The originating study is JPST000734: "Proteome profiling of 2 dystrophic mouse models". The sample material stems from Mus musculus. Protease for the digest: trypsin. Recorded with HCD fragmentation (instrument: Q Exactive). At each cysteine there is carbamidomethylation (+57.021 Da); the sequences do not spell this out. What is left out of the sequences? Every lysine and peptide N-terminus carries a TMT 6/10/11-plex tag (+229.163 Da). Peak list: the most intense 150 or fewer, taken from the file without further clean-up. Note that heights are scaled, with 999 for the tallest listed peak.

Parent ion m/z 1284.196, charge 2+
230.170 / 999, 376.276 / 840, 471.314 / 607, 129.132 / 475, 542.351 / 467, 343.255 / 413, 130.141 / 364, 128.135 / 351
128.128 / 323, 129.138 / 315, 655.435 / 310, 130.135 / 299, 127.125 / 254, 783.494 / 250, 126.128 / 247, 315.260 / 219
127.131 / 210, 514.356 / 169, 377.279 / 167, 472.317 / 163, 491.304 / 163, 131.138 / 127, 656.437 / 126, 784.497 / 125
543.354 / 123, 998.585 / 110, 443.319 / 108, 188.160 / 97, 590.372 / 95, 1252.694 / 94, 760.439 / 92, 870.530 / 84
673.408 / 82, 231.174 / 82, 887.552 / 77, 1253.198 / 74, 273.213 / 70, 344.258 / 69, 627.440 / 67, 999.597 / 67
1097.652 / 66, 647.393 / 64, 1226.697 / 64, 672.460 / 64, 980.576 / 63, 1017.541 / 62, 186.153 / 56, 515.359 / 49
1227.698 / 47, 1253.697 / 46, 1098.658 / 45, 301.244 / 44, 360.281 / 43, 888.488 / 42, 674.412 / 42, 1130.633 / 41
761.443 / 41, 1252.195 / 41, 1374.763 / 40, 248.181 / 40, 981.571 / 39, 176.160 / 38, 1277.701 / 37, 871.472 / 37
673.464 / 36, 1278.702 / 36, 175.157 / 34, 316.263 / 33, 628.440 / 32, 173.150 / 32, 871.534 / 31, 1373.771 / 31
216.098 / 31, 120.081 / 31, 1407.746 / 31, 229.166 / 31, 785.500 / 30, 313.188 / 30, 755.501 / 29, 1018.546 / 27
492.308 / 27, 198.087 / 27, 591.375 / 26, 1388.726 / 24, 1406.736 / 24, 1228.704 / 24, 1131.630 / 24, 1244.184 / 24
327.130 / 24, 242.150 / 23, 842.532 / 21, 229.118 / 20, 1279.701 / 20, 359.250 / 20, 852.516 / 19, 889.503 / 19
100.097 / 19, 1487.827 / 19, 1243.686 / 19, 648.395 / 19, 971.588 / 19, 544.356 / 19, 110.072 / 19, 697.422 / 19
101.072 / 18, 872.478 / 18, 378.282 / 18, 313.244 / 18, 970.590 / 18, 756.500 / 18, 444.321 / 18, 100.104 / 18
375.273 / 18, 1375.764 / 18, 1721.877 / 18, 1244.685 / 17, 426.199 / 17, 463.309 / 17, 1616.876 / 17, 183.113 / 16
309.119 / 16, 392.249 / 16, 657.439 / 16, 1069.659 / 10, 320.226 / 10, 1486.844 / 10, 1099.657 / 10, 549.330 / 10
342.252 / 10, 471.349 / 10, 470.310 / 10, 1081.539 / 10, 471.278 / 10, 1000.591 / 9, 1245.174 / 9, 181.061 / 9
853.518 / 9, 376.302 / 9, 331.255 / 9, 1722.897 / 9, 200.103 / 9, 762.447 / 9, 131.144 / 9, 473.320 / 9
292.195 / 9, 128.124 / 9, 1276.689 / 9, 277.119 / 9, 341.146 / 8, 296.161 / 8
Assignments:
376.276 y1
491.304 y2
590.372 y3
1081.539 y7
343.255 b1
471.314 b2
542.351 b3
655.435 b4
783.494 b5
870.530 b6
998.585 b7
1097.652 b8
1226.697 b9
1373.771 b10
1486.844 b11
359.250 y1-NH3
673.408 y4-CH4SO
760.439 y5-CH4SO
1017.541 y7-CH4SO
1130.633 y8-CH4SO
1277.701 y9-CH4SO
1406.736 y10-CH4SO
852.516 b6-H2O
980.576 b7-H2O
315.260 a1
443.319 a2
514.356 a3
627.440 a4
755.501 a5
842.532 a6
970.590 a7
1069.659 a8
1252.195 prec-CH4SO++
198.087 int QS-H2O
200.103 int QA
216.098 int QS
229.118 int VE
242.150 int LQ
277.119 int EF
313.188 int QAL
101.072 immonium Q
120.081 immonium F
230.170 tag ion
126.128 reporter ion
127.125 reporter ion
127.131 reporter ion
128.124 reporter ion
128.128 reporter ion
128.135 reporter ion
129.132 reporter ion
129.138 reporter ion
130.135 reporter ion
130.141 reporter ion
131.138 reporter ion
131.144 reporter ion
231.174 tag ion M+1
316.263 a1 M+1
344.258 b1 M+1
377.279 y1 M+1
378.282 y1 M+2
444.321 a2 M+1
472.317 b2 M+1
473.320 b2 M+2
492.308 y2 M+1
515.359 a3 M+1
543.354 b3 M+1
544.356 b3 M+2
591.375 y3 M+1
628.440 a4 M+1
656.437 b4 M+1
657.439 b4 M+2
674.412 y4-CH4SO M+1
756.500 a5 M+1
761.443 y5-CH4SO M+1
762.447 y5-CH4SO M+2
784.497 b5 M+1
785.500 b5 M+2
853.518 b6-H2O M+1
871.534 b6 M+1
971.588 a7 M+1
981.571 b7-H2O M+1
999.597 b7 M+1
1018.546 y7-CH4SO M+1
1098.658 b8 M+1
1099.657 b8 M+2
1131.630 y8-CH4SO M+1
1227.698 b9 M+1
1228.704 b9 M+2
1252.694 prec-CH4SO++ M+1
1253.198 prec-CH4SO++ M+2
1253.697 prec-CH4SO++ M+3
1278.702 y9-CH4SO M+1
1279.701 y9-CH4SO M+2
1374.763 b10 M+1
1375.764 b10 M+2
1407.746 y10-CH4SO M+1
Sequences that fit:
1) LQALQSQVEFLEQSM[Oxidation]VDK: 0.99
Molecular formula: C107[13C]8H189N25[15N]2O36S | Monoisotopic mass: 2566.3718 Da | Bond coverage: 14 of 17 | Protein: Unconventional myosin-XVIIIa (Myo18a, Q9JMH9) | Residues: 1793-1810 | Neutral mass: 2566.377 Da | Residues the ladder does not order: E12-M15